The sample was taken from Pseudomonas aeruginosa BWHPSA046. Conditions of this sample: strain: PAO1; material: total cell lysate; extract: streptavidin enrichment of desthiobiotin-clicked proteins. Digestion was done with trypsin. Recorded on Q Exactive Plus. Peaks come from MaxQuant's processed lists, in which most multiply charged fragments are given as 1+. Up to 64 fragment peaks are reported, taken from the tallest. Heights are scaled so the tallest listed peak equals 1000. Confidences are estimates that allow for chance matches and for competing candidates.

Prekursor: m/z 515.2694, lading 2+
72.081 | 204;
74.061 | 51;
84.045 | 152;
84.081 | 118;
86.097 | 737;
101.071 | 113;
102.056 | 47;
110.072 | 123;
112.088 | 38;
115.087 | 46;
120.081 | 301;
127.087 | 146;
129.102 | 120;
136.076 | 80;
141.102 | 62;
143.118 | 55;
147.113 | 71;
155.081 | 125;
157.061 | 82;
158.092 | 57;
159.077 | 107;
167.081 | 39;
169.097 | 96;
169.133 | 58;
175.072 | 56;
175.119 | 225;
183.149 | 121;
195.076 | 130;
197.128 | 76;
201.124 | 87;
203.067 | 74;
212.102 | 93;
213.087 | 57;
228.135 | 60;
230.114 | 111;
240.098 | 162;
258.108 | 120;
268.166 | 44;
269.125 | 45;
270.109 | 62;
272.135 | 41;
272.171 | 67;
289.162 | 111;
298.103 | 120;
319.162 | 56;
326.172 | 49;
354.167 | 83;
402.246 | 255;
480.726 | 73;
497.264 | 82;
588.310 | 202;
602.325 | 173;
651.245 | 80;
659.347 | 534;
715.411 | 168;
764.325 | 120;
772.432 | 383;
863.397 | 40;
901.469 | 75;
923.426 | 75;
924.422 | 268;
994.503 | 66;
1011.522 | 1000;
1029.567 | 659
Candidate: QEIAE(cam)INR
Posterior probability: 90%
Modified residues: carbamidomethylation on E5; Elemental formula: C42H72N14O16; Theoretical neutral mass: 1028.5251 Da; Precursor error: -0.8 ppm; Matched intensity: 37%; Backbone bonds with an ion: 7 of 7
Assigned peaks: imm(E-H2O) at 84.045, imm(L/I) at 86.097, a1 at 101.071, imm(E) at 102.056, imm(R-NH3) at 112.088, y1-NH3 at 158.092, y1 at 175.119, a2 at 230.114, b2-H2O at 240.098, b2 at 258.108, y2-NH3 at 272.135, y2 at 289.162, b3-NH3 at 354.167, y3 at 402.246, y4 at 588.310, y5 at 659.347, y6 at 772.432, y7 at 901.469